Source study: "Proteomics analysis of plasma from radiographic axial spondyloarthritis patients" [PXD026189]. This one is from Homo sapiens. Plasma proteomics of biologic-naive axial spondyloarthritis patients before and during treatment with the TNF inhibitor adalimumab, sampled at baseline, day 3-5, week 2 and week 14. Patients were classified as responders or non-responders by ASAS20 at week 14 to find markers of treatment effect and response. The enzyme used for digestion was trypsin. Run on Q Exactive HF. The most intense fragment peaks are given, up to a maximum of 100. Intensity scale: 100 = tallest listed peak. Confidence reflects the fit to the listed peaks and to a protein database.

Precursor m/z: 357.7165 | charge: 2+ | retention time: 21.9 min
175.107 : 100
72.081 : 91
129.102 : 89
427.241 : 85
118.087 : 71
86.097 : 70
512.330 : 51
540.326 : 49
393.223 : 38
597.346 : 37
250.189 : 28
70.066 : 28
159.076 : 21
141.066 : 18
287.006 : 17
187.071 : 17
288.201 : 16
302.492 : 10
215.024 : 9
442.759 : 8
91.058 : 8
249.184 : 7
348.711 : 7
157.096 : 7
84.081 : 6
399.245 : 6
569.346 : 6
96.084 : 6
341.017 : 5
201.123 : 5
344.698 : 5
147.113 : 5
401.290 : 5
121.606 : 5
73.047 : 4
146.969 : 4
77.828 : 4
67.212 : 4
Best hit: RQAALGV
Match confidence: fair, 70%
Runners-up: n/a
Measured neutral mass: 713.418 Da
Peak labels: 72.081: immonium V; 86.097: immonium L/I; 118.087: y1; 157.096: y2-H2O; 175.107: y2; 348.711: parent-H2O^2; 399.245: a4; 427.241: b4; 512.330: a5; 540.326: b5; 597.346: b6